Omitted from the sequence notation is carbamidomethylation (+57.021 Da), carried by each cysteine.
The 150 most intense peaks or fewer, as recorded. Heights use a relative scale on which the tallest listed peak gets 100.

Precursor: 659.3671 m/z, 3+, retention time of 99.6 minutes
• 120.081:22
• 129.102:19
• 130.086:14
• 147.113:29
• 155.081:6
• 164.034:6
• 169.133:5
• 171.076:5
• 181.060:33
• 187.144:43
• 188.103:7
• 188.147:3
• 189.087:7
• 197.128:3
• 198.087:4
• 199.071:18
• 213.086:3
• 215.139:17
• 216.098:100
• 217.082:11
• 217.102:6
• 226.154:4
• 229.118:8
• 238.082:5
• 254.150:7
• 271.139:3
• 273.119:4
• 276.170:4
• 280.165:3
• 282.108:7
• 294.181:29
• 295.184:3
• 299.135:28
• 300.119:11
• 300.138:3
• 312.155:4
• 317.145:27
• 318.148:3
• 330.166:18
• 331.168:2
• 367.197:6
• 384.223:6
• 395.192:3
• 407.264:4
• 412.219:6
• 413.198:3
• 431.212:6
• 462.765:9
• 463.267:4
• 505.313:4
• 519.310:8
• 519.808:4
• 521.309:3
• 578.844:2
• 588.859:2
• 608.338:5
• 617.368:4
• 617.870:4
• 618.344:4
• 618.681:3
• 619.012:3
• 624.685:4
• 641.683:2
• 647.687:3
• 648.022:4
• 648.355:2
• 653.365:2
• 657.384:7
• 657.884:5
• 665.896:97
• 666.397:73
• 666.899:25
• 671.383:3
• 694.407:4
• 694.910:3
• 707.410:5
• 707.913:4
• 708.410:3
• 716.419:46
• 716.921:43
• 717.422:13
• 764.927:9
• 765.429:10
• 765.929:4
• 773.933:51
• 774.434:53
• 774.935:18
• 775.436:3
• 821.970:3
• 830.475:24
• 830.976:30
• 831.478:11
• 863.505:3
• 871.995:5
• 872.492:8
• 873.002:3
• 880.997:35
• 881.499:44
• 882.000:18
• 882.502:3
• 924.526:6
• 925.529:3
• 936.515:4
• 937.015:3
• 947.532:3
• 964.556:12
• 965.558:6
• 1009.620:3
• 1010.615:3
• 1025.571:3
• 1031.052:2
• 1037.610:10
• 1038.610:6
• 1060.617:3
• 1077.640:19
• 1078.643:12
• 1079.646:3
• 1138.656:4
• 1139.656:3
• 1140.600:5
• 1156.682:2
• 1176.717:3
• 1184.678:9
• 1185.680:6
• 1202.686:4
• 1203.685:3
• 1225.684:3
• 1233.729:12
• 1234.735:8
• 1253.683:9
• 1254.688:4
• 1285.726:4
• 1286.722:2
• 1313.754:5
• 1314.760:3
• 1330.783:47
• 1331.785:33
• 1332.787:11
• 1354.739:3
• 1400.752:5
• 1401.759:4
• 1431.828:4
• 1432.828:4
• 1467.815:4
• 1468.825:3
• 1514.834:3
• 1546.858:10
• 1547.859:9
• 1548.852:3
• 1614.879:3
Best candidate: SQTIDTPGVITRVSNLFK
Conf.: confident
Mods: none | Calculated monoisotopic mass: 1975.0738 Da | Mass error: +2.8 ppm | Explained intensity: 83% | Bond coverage: 16 of 17 | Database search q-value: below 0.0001 | Protein: Paired amphipathic helix protein Sin3b (LOC113504319, A0A7E5WQC9) | Organism: Trichoplusia ni | Neutral mass: 1975.079 Da
Identified fragments: 147.113 y1 | 294.181 y2 | 407.264 y3 | 521.309 y4 | 608.338 y5 | 707.410 y6 | 863.505 y7 | 964.556 y8 | 1077.640 y9 | 1176.717 y10 | 588.859 y10++ | 1233.729 y11 | 617.368 y11++ | 1330.783 y12 | 665.896 y12++ | 1431.828 y13 | 716.419 y13++ | 1546.858 y14 | 773.933 y14++ | 830.475 y15++ | 880.997 y16++ | 216.098 b2 | 317.145 b3 | 129.102 y1-H2O | 130.086 y1-NH3 | 276.170 y2-H2O | 947.532 y8-NH3 | 1060.617 y9-NH3 | 1313.754 y12-NH3 | 657.384 y12-NH3++ | 764.927 y14-H2O++ | 871.995 y16-H2O++ | 872.492 y16-NH3++ | 936.515 y17-NH3++ | 198.087 b2-H2O | 199.071 b2-NH3 | 299.135 b3-H2O | 300.119 b3-NH3 | 412.219 b4-H2O | 413.198 b4-NH3 | 188.103 a2 | 653.365 p-H2O+++ | 155.081 internal PG | 187.144 internal TI-CO | 189.087 internal DT-CO | 197.128 internal TI-H2O | 215.139 internal TI | 217.082 internal DT | 229.118 internal ID | 254.150 internal PGV | 312.155 internal TID-H2O | 330.166 internal TID | 431.212 internal TIDT | 120.081 F immonium | 188.147 internal TI-CO iso1 | 217.102 b2 iso1 | 295.184 y2 iso1 | 300.138 b3-H2O iso1 | 318.148 b3 iso1 | 331.168 internal TID iso1 | 617.870 y11++ iso1 | 657.884 y12-NH3++ iso1 | 666.397 y12++ iso1 | 666.899 y12++ iso2 | 708.410 y6 iso1 | 716.921 y13++ iso1 | 717.422 y13++ iso2 | 765.429 y14-H2O++ iso1 | 765.929 y14-H2O++ iso2 | 774.434 y14++ iso1 | 774.935 y14++ iso2 | 775.436 y14++ iso3 | 830.976 y15++ iso1 | 831.478 y15++ iso2 | 881.499 y16++ iso1 | 882.000 y16++ iso2 | 882.502 y16++ iso3 | 937.015 y17-NH3++ iso1 | 965.558 y8 iso1 | 1078.643 y9 iso1 | 1079.646 y9 iso2 | 1234.735 y11 iso1 | 1314.760 y12-NH3 iso1 | 1331.785 y12 iso1 | 1332.787 y12 iso2 | 1432.828 y13 iso1 | 1547.859 y14 iso1 | 1548.852 y14 iso2

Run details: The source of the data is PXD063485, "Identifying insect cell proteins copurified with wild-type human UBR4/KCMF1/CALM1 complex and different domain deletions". The sample was obtained from Trichoplusia ni. Sample details: strain: High Five cells; material: purified recombinant human UBR4/KCMF1/CALM1 complex with copurified insect proteins; extract: HisTrap affinity and size-exclusion purification. The peptides come from proteins digested with trypsin. For these measurements the instrument was Orbitrap Exploris 480 and fragmentation was done by HCD.